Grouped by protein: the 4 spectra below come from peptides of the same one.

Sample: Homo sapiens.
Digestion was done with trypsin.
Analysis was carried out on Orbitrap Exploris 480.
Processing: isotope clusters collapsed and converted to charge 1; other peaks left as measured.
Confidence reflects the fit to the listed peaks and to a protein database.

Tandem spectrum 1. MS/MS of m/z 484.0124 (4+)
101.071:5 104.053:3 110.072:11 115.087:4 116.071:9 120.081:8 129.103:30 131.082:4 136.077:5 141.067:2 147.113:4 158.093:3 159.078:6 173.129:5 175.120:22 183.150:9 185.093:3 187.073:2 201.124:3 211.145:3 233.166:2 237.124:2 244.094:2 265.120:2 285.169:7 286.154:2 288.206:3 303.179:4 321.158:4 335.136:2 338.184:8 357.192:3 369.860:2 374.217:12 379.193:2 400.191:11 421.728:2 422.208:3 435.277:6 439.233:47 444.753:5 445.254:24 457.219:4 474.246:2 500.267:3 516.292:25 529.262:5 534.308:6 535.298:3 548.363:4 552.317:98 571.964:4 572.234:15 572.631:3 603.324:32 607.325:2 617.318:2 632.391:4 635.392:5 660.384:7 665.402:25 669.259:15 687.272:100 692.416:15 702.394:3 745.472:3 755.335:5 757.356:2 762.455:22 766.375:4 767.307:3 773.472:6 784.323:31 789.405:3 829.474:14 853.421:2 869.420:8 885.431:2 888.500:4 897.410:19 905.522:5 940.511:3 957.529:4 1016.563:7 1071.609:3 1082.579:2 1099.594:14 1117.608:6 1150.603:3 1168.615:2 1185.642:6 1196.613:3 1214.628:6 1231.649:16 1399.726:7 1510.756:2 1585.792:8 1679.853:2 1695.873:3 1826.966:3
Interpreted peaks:
101.071,imm Q
120.081,imm F
158.093,y1-NH3
175.120,y1
285.169,y2-H2O
286.154,y2-NH3
303.179,y2
357.192,y3-NH3
374.217,y3
444.753,b7 2+
445.254,y4
500.267,b8-NH3 2+
516.292,y5
603.324,y6
607.325,b10-H2O 2+
632.391,a5
660.384,b5
702.394,y7
745.472,a6
773.472,b6
888.500,b7
1016.563,b8
1099.594,b9-H2O
1117.608,b9
1214.628,b10-NH3
1231.649,b10
Match: KRN(+0.98)FILDQTNVSAAAQR
Est. probability: 0.90
Not ruled out: nothing close

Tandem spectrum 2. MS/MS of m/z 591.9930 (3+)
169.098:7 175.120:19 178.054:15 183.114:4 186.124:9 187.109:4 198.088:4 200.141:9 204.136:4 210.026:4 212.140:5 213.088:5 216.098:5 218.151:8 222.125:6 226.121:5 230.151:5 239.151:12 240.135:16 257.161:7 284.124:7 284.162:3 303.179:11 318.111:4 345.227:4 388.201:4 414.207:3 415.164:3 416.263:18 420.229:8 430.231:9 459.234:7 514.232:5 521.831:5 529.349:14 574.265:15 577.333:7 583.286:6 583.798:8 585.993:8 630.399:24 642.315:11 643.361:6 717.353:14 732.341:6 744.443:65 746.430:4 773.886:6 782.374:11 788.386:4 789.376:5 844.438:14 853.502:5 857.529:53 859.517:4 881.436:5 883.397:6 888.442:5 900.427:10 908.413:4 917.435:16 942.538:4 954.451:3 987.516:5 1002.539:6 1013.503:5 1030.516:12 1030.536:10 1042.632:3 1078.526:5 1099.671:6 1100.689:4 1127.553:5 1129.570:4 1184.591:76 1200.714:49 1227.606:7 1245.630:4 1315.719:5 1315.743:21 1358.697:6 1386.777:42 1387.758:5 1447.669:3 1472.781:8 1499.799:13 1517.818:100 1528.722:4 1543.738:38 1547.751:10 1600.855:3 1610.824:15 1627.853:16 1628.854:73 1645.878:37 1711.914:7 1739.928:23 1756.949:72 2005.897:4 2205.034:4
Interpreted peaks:
175.120,y1
198.088,internal NT-H2O
216.098,internal NT
239.151,b2-H2O
240.135,b2-NH3
257.161,b2
303.179,y2
318.111,internal MAD
388.201,b3
416.263,y3
459.234,b4
521.831,y8 2+
529.349,y4
574.265,b5
585.993,precursor-H2O 3+
630.399,y5
732.341,b7
744.443,y6
857.529,y7
900.427,b8-NH3
1002.539,a9
1013.503,b9-NH3
1030.536,b9
1042.632,y8
1099.671,y9
1127.553,b10-NH3
1200.714,y10
1227.606,b11-H2O
1245.630,b11
1315.743,y11
1358.697,b12
1386.777,y12
1499.799,y13-H2O
1517.818,y13
1627.853,y14-H2O
1628.854,y14-NH3
1645.878,y14
Match: KQMADTGK(+57.02)LNTLLQR
Est. probability: 0.90
Not ruled out: nothing close

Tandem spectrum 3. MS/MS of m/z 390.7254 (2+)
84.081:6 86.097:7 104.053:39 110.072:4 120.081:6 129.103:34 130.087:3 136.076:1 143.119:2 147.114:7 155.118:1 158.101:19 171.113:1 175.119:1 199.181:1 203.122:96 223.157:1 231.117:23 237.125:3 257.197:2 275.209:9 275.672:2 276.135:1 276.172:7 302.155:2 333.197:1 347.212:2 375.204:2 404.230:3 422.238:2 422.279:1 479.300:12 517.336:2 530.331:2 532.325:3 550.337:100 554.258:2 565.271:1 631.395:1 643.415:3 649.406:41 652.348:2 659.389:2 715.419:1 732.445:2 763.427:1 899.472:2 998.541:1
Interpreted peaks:
84.081,imm K-NH3
104.053,imm M
120.081,imm F
129.103,y1-H2O
130.087,y1-NH3
143.119,internal VA-CO
147.114,y1
171.113,internal VA
203.122,a2
231.117,b2
257.197,y2-H2O
275.209,y2
275.672,y5 2+
276.135,internal AGF
276.172,internal FK
302.155,b3
333.197,internal GFK
375.204,internal VAGF
404.230,internal AGFK
422.279,y3
479.300,y4
550.337,y5
649.406,y6
Match: MVAGFKK
Est. probability: 0.99
Not ruled out: nothing close

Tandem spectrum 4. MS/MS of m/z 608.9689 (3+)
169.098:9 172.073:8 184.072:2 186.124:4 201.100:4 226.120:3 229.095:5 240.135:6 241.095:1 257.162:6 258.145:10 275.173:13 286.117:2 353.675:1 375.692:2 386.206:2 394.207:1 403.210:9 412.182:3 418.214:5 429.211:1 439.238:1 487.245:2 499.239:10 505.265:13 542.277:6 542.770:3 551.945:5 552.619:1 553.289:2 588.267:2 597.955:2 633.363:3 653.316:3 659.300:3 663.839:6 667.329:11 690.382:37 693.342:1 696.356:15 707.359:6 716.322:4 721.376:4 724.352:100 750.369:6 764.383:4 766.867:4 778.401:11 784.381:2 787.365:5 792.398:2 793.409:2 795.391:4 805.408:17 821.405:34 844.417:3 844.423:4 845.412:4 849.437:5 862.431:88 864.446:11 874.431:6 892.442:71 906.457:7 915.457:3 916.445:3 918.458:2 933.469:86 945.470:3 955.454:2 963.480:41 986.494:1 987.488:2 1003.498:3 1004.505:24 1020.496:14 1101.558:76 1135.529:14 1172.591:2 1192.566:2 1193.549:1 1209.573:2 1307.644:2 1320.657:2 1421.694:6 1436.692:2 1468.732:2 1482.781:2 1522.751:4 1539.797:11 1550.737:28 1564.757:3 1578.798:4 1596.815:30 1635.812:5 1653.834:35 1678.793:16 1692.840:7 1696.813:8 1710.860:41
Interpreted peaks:
169.098,internal AP
172.073,b3
186.124,internal GK
201.100,a4
226.120,internal PGA
229.095,b4
240.135,internal APA
257.162,y2-H2O
258.145,y2-NH3
275.173,y2
286.117,b5
353.675,b10-H2O 2+
386.206,y3-H2O
394.207,y7-H2O 2+
403.210,y7 2+
412.182,internal PAAGD
499.239,b7
505.265,y4
542.277,y11-H2O 2+
542.770,y11-NH3 2+
588.267,b16-NH3 2+
633.363,y5
653.316,b9
663.839,y14 2+
690.382,y6
696.356,a10
724.352,b10
766.867,b19-H2O 2+
793.409,a11
805.408,y7
821.405,b11
844.417,y8-H2O
845.412,y8-NH3
862.431,y8
864.446,a12
874.431,b12-H2O
892.442,b12
915.457,y9-H2O
916.445,y9-NH3
933.469,y9
945.470,b13-H2O
963.480,b13
986.494,y10-H2O
987.488,y10-NH3
1004.505,y10
1020.496,b14
1101.558,y11
1135.529,b15
1172.591,y12
1320.657,b17
1421.694,b18
1482.781,y15
1522.751,a19
1539.797,y16
1550.737,b19
1578.798,y17-H2O
1596.815,y17
1653.834,y18
1678.793,b20
1692.840,y19-H2O
1710.860,y19
Match: GGGGGGRPGAPAAGDGKTEQK
Est. probability: 0.99
Not ruled out: nothing close

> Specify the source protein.
Heterogeneous nuclear ribonucleoprotein U (HNRNPU, Q00839).

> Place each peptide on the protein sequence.
GGGGGGRPGAPAAGDGKTEQK (218-238), MVAGFKK (538-544), KQMADTGKLNTLLQR (544-558), KRNFILDQTNVSAAAQR (574-590).

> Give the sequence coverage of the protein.
7% (59 of 825 residues).